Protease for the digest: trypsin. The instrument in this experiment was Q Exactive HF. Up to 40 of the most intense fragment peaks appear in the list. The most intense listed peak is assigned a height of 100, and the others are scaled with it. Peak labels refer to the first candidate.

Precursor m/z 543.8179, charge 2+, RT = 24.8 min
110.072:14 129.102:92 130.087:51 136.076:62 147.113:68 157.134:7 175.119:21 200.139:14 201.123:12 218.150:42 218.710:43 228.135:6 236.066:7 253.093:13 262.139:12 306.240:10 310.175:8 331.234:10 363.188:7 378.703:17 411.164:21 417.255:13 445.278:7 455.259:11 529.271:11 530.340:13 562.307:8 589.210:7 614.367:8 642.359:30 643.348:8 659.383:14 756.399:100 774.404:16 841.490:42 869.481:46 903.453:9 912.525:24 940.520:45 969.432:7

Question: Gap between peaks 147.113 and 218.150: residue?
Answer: For a gap of 71.037, the match is alanine (A), with residue mass 71.037.

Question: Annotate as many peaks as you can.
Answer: 129.102 [y1-H2O]; 130.087 [y1-NH3]; 147.113 [y1]; 200.139 [y2-H2O]; 201.123 [y2-NH3]; 218.150 [y2]; 228.135 [int. IN]; 331.234 [y3]; 378.703 [b7++]; 445.278 [y4]; 529.271 [b5]; 642.359 [b6]; 756.399 [b7]; 841.490 [a8]; 869.481 [b8]; 912.525 [a9]; 940.520 [b9]

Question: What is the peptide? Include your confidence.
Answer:
1. SGRDLINLAK [confident]